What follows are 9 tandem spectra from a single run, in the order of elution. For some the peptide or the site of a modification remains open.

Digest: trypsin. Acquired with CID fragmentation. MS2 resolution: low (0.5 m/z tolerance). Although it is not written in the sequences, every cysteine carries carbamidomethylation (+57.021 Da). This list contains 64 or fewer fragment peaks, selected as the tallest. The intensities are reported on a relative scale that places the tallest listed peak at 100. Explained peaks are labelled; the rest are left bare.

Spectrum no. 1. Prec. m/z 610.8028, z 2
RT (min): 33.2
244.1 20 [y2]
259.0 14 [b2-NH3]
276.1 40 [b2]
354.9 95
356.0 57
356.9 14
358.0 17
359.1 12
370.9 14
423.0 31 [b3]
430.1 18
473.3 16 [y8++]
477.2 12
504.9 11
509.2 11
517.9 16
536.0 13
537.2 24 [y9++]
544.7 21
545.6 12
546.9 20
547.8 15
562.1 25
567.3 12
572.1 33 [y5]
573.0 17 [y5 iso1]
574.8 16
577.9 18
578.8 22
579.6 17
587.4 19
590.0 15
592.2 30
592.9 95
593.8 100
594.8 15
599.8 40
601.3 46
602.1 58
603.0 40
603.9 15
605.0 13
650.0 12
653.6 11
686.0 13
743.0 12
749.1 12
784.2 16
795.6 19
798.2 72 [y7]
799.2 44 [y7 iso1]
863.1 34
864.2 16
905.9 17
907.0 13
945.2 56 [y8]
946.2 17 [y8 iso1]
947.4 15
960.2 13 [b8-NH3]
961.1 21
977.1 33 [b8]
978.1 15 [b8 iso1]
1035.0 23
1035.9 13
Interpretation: FQM[Oxidation]PEQSIPK
Assignment confidence: about even
Measured neutral mass: 1219.591 Da

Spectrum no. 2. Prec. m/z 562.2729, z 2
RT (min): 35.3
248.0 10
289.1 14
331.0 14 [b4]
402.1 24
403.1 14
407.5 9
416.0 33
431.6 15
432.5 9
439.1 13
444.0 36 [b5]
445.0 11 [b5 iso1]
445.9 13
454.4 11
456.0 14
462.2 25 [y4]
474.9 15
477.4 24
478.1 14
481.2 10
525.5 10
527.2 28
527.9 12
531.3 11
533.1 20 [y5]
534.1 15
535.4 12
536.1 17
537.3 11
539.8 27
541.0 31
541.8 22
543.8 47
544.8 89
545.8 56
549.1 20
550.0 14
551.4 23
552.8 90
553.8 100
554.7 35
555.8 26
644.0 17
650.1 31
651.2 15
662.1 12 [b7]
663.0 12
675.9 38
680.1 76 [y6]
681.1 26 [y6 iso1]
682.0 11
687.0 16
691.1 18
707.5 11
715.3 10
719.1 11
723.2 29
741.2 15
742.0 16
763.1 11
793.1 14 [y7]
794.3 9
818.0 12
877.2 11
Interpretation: SGDAIFASAER
Assignment confidence: about even
Measured neutral mass: 1122.531 Da

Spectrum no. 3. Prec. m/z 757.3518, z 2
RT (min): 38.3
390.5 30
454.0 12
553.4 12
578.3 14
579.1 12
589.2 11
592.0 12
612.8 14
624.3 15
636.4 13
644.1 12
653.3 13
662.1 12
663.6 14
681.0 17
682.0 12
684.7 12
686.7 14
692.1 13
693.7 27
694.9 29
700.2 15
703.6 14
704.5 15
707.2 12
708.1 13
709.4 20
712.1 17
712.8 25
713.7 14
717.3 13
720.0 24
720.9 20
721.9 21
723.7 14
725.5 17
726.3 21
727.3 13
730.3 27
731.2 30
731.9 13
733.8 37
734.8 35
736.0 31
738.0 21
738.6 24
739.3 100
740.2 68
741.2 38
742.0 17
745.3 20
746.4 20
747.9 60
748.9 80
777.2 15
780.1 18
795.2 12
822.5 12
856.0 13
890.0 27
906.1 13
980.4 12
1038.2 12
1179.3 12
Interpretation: no peptide assigned
Measured neutral mass: 1512.689 Da

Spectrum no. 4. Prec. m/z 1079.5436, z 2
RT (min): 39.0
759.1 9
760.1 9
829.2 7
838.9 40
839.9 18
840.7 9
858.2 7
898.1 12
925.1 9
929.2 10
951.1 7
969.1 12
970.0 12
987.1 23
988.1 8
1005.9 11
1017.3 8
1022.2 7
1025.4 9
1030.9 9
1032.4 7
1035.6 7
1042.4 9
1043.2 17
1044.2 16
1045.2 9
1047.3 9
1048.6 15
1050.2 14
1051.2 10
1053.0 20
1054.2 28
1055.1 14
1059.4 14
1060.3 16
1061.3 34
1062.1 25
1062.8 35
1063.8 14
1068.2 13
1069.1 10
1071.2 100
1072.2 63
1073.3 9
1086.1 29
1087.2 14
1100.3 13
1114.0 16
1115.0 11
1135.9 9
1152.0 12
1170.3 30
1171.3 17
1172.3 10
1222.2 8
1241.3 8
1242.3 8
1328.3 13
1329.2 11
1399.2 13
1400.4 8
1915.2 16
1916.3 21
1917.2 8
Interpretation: not identified
Measured neutral mass: 2157.073 Da

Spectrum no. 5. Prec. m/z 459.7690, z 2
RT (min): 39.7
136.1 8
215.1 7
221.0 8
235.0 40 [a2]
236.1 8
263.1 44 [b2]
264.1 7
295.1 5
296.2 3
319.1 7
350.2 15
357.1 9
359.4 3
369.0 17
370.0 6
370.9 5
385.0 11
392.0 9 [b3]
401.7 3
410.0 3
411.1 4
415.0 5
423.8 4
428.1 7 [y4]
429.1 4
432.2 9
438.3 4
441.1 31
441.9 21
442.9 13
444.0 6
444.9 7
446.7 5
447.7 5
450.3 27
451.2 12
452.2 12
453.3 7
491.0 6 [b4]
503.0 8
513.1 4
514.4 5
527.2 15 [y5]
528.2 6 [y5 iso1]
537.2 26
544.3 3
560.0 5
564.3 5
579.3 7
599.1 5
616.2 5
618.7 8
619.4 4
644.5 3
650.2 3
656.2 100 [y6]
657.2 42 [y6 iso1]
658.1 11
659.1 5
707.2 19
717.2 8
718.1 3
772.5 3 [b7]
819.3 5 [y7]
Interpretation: VYEVPALK
Assignment confidence: more likely than not
Measured neutral mass: 917.523 Da

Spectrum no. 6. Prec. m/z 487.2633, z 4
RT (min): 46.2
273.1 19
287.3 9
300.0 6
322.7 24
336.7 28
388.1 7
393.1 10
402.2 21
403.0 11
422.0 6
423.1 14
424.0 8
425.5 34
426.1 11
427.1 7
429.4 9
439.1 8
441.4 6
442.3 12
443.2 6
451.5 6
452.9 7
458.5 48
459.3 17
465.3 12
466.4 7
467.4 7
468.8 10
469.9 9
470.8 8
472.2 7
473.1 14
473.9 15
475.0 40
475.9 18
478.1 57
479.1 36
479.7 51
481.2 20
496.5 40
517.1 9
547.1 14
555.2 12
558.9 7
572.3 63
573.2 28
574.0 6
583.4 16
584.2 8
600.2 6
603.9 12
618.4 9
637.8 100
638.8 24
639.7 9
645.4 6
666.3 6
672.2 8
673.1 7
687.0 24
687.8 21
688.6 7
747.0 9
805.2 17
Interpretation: no reliable match
Measured neutral mass: 1945.024 Da

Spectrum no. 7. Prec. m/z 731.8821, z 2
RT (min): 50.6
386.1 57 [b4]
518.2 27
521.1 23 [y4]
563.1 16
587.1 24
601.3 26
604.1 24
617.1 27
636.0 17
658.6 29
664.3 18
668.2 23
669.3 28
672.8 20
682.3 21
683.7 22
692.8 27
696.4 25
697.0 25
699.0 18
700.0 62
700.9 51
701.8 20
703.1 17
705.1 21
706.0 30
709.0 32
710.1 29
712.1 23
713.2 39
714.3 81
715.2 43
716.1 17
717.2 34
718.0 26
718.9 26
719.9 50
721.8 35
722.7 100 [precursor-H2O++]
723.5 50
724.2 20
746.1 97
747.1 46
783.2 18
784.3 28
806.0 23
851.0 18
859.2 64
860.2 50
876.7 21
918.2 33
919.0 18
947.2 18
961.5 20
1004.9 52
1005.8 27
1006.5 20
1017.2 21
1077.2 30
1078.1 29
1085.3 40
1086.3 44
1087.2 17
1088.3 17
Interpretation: TNVAGTLTLADVCK
Assignment confidence: less likely
Other candidates: QKEMSLEDLITR [less likely]
Measured neutral mass: 1461.750 Da

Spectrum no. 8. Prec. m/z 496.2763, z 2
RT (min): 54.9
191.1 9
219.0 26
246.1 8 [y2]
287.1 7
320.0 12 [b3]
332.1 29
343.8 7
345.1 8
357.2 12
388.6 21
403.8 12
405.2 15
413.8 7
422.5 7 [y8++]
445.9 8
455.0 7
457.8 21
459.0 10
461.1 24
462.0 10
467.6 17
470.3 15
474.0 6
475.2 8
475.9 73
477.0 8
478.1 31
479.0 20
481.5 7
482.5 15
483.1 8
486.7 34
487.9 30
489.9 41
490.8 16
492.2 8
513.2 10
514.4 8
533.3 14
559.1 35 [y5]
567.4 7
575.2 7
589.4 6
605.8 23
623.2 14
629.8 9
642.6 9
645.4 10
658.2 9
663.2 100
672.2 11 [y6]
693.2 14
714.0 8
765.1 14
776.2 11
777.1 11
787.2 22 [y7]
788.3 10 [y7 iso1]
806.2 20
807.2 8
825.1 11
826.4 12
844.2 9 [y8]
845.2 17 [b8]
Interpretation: FGDIAELVK
Assignment confidence: highly likely
Chemical formula: C46H74N10O14
Monoisotopic mass: 990.5386 Da
Measured neutral mass: 990.538 Da

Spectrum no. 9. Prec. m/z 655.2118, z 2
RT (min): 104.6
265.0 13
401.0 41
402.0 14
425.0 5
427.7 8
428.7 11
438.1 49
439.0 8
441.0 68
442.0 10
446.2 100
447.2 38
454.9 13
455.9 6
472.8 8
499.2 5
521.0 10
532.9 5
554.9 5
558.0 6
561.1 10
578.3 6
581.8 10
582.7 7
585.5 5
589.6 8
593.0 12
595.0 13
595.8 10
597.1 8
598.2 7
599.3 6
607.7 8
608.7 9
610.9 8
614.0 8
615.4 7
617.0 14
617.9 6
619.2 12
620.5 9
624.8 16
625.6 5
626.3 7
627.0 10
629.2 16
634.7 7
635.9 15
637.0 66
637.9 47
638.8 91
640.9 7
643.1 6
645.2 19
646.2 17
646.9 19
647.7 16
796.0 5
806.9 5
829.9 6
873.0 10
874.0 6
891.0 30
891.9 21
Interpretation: unidentified
Measured neutral mass: 1308.409 Da